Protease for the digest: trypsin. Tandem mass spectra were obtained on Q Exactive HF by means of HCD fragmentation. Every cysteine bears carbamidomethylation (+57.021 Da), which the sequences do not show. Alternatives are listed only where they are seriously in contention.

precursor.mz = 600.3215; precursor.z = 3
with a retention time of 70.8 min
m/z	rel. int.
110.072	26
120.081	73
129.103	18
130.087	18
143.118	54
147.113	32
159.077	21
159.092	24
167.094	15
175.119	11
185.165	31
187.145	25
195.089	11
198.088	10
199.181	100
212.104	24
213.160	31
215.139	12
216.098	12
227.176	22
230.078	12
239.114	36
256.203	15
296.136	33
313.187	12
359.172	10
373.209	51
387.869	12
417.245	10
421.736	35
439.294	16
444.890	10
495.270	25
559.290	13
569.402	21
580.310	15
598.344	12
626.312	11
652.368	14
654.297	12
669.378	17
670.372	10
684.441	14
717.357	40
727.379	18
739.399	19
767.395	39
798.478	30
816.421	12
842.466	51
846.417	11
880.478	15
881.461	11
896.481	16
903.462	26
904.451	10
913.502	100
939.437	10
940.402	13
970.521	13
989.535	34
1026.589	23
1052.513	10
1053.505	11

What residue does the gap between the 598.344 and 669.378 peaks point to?
The difference is 71.034, which corresponds to alanine (A), residue mass 71.037.

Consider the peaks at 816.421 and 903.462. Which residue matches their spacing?
The observed gap, 87.041, agrees with the residue mass of serine (S), 87.032.

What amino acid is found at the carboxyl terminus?
K = lysine.

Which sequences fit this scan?
LAQWVAVQSVSAWPEK
Match confidence: 0.99

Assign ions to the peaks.
y1 (147.113) | y3 (373.209) | y4 (559.290) | y6 (717.357) | y7 (816.421) | y8 (903.462) | b3 (313.187) | b5 (598.344) | b6 (669.378) | y1-H2O (129.103) | y1-NH3 (130.087) | immonium W (159.092)

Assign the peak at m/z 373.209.
m/z 373.209 is labelled y3, which refers to the last 3 residues (PEK), charge 1+.

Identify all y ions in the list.
y1, y3, y4, y6, y7 and y8.

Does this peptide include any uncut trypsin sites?
No missed cleavages.